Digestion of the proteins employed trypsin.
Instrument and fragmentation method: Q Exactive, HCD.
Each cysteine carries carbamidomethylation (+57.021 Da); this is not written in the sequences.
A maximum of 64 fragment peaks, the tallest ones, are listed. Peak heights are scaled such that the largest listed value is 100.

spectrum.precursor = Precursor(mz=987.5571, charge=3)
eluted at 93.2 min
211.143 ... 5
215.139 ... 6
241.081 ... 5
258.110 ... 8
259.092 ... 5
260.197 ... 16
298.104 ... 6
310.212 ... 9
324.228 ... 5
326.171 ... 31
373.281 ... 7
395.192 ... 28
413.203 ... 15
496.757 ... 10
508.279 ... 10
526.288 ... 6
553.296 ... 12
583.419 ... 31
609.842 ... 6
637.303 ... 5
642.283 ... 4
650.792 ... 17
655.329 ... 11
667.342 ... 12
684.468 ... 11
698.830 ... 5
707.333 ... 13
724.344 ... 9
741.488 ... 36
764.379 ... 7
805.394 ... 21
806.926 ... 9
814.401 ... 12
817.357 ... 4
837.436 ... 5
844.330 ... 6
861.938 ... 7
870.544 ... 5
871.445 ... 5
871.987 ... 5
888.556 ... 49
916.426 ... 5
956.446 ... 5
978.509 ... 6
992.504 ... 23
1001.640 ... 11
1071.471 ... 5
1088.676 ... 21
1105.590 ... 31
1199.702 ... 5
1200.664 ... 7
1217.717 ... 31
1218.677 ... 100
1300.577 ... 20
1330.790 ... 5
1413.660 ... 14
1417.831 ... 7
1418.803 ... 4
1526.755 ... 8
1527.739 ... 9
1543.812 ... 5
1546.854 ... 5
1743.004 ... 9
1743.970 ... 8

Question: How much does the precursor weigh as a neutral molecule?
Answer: It comes to 2959.649 Da, via (m/z − 1.00728) × 3.

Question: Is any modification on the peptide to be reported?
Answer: No, none to report.

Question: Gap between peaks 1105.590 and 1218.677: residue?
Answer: The match is leucine or isoleucine (L/I): gap 113.087, residue mass 113.084.

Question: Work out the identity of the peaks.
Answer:
  211.143 int. PL
  215.139 int. LT
  260.197 y2
  310.212 b3-H2O
  324.228 int. LLP
  326.171 int. DPL
  373.281 y3
  413.203 int. SDPL
  496.757 b9^2
  526.288 int. PVESI
  553.296 b10^2
  583.419 y5
  609.842 b11^2
  655.329 int. PVESIE
  667.342 b6
  684.468 y6
  741.488 y7
  806.926 b15-H2O^2
  870.544 y8-H2O
  888.556 y8
  992.504 b9
  1001.640 y9
  1088.676 y10
  1105.590 b10
  1199.702 y11-H2O
  1200.664 b11-H2O
  1217.717 y11
  1218.677 b11
  1330.790 y12
  1417.831 y13
  1743.004 y16
  1743.970 b16

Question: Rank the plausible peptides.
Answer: LLTHSDPLDLLPVESIESIFGTPLILK (confidence 0.99)

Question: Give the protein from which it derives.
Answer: GCS light chain (PSYICH_LOCUS11870, A0A9P0D6B0), residues 206 to 232.

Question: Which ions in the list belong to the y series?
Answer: y2, y3, y5, y6, y7, y8, y9, y10, y11, y12, y13 and y16.